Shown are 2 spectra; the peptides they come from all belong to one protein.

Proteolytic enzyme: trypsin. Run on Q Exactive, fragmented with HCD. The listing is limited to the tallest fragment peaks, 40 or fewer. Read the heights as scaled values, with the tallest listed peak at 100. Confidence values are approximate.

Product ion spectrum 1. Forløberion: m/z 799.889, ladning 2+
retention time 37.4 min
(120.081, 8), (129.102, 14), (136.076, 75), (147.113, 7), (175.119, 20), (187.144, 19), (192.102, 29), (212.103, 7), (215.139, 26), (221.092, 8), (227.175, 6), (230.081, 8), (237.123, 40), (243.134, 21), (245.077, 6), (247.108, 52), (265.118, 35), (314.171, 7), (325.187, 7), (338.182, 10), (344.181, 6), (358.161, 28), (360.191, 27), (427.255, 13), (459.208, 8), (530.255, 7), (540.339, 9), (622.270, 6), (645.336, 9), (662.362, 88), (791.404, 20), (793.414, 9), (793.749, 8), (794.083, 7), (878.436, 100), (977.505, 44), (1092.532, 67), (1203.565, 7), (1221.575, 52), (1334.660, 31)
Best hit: YTLQ(+0.98)DVSEPNLYR (very strong)
Peak labels: {"175.119": "y1", "338.182": "y2", "662.362": "y5", "791.404": "y6", "878.436": "y7", "977.505": "y8", "1092.532": "y9", "1221.575": "y10", "1334.660": "y11", "265.118": "b2", "622.270": "b5", "645.336": "y5-NH3", "1203.565": "y10-H2O", "247.108": "b2-H2O", "360.191": "b3-H2O", "237.123": "a2", "187.144": "internal TL-CO", "212.103": "internal PN", "215.139": "internal TL", "243.134": "internal LQ(+0.98)", "245.077": "internal Q(+0.98)D", "325.187": "internal PNL", "344.181": "internal TLQ(+0.98)", "358.161": "internal LQ(+0.98)D", "459.208": "internal TLQ(+0.98)D", "136.076": "Imm-Y"}

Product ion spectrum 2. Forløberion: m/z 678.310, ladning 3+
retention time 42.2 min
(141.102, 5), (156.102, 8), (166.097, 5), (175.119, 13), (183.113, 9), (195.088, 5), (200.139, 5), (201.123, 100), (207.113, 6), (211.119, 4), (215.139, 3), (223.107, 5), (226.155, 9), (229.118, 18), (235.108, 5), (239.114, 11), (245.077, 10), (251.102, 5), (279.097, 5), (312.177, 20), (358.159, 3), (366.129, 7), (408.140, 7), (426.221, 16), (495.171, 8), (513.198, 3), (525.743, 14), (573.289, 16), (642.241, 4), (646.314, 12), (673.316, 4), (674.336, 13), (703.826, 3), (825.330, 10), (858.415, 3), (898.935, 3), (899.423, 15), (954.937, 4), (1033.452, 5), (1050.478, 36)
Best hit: DIFSYDEIPKC(+47.98)TFNHR (strong)
Peak labels: {"175.119": "y1", "312.177": "y2", "426.221": "y3", "573.289": "y4", "674.336": "y5", "825.330": "y6", "1050.478": "y8", "525.743": "y8^2", "229.118": "b2", "1033.452": "y8-NH3", "201.123": "a2", "207.113": "internal FS-CO", "223.107": "internal SY-CO", "226.155": "internal PK", "235.108": "internal FS", "245.077": "internal DE", "251.102": "internal SY", "279.097": "internal YD", "358.159": "internal DEI", "366.129": "internal SYD", "408.140": "internal YDE", "495.171": "internal SYDE", "513.198": "internal FSYD"}

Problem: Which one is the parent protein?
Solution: Pyruvate carboxyltransferase (Cthe_3157, A3DK73, Acetivibrio thermocellus).

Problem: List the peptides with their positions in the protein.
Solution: YTLQDVSEPNLYR (18-30), DIFSYDEIPKCTFNHR (31-46).

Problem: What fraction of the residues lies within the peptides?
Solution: 6% of the sequence (29 out of 459 residues).